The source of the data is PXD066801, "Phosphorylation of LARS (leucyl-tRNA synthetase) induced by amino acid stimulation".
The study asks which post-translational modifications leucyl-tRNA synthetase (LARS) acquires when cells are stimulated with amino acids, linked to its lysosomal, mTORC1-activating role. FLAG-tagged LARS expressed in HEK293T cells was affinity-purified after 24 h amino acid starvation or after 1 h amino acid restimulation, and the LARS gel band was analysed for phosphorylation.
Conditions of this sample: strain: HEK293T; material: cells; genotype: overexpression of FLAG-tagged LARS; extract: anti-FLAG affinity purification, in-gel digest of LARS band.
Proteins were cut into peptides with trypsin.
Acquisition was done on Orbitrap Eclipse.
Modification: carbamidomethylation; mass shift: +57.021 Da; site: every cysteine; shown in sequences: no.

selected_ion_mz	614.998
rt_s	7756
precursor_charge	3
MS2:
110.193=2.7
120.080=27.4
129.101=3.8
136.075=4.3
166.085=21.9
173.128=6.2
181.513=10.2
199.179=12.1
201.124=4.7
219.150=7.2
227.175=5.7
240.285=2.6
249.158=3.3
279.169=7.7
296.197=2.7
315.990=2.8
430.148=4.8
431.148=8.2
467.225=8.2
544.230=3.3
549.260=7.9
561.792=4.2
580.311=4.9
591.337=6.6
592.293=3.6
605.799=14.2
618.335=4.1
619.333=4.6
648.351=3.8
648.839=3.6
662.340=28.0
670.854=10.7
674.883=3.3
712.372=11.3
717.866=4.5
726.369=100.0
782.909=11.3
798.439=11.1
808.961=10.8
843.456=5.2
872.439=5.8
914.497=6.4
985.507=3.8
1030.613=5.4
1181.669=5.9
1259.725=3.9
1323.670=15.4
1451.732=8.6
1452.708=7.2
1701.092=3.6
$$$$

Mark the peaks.
166.09 → y1
279.17 → y2
467.23 → b4
580.31 → b5
549.26 → b9^2
605.80 → b10^2
1323.67 → b11
662.34 → b11^2
1451.73 → b12
726.37 → b12^2
782.91 → b13^2
199.18 → int(LL-CO)
227.18 → int(LL)
120.08 → F immonium

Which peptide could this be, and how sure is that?
SELHLMDRDLLQIIF [99%]

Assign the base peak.
The m/z 726.369 peak is b12^2, meaning the first 12 residues (SELHLMDRDLLQ), charge 2+.

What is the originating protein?
Leucine-rich PPR motif-containing protein, mitochondrial (LRPPRC, P42704), residues 296 to 310.

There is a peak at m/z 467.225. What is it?
The signal at m/z 467.225 is annotated b4: the first 4 residues (SELH), charge 1+.